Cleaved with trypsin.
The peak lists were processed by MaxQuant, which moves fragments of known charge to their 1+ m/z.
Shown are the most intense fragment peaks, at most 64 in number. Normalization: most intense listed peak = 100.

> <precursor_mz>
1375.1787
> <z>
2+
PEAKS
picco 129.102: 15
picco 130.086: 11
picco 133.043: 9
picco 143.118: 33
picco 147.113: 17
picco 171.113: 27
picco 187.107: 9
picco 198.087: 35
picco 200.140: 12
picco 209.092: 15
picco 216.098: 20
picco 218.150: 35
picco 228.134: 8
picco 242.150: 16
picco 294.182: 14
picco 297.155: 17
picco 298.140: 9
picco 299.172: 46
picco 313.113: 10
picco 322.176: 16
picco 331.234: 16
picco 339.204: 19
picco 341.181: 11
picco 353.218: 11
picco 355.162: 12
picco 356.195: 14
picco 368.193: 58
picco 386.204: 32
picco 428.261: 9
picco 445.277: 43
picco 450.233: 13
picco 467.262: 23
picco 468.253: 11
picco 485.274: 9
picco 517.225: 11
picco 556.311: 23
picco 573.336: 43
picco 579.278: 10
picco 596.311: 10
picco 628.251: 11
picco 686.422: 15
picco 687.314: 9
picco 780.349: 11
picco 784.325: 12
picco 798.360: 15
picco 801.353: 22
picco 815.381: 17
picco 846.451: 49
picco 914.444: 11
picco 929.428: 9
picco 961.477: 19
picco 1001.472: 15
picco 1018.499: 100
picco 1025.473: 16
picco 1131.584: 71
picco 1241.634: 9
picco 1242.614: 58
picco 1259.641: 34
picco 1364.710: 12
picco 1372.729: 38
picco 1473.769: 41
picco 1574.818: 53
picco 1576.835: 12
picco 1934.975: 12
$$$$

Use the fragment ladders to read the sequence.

Precursor m/z = 1375.1787, charge = 2+, neutral mass = 2748.343 Da.

The y ions, taken from the C-terminus, build up from water plus a proton (19.018):
y1 147.113: +128.095 = K
y2 218.150: +71.037 = A
y3 331.234: +113.084 = L/I
y4 445.277: +114.043 = N
y5 573.336: +128.059 = Q
y6 686.422: +113.086 = L/I
y7 846.451: +160.029 = C(+57.02)
y8 961.477: +115.026 = D
y9 1018.499: +57.022 = G
y10 1131.584: +113.085 = L/I
y11 1259.641: +128.057 = Q
y12 1372.729: +113.088 = L/I
y13 1473.769: +101.040 = T
y14 1574.818: +101.049 = T
y 1934.975: +360.157 = unidentified residues
Final y -> MH+: 814.38 = unidentified residues

b ladder from the N-terminus, baseline proton = 1.007:
b2 171.113: +170.106 = perhaps A + V, or G + L/I (order unknown)
b3 299.172: +128.059 = Q
b4 386.204: +87.032 = S
b5 485.274: +99.070 = V

Joining the ladders at b 485.274 and y 1934.975: 330.11 = unidentified residues

Reading, N- to C-terminus: <170.106>QSV<330.11><360.157>TTLQLGDC[Carbamidomethyl]LQNLAK (unresolved stretches are given as masses). L stands for leucine or isoleucine, which have the same mass.

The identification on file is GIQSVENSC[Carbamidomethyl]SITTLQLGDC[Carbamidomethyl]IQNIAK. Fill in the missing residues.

170.106: GI, 170.106 by calculation
330.11: ENS, 330.118 by calculation
360.157: C[Carbamidomethyl]SI, 360.147 by calculation
The peptide's calculated mass is 2748.342 Da.

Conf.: high, 99%
Labelled peaks: y1-18 129.102, y1-17 130.086, C(cam) immonium 133.043, a2 143.118, y1 147.113, b2 171.113, int(SV) 187.107, int(QS-18) 198.087, y2-18 200.140, int(QS) 216.098, y2 218.150, int(NI) 228.134, int(IQ) 242.150, b3 299.172, y3 331.234, int(IQN) 356.195, b4-18 368.193, b4 386.204, y4 445.277, b5-18 467.262, b5 485.274, y5-17 556.311, y5 573.336, y6 686.422, b8-17 798.360, y7 846.451, y8 961.477, y9-17 1001.472, y9 1018.499, y10 1131.584, y11-18 1241.634, y11-17 1242.614, y11 1259.641, y12 1372.729, y13 1473.769, y14 1574.818, y17 1934.975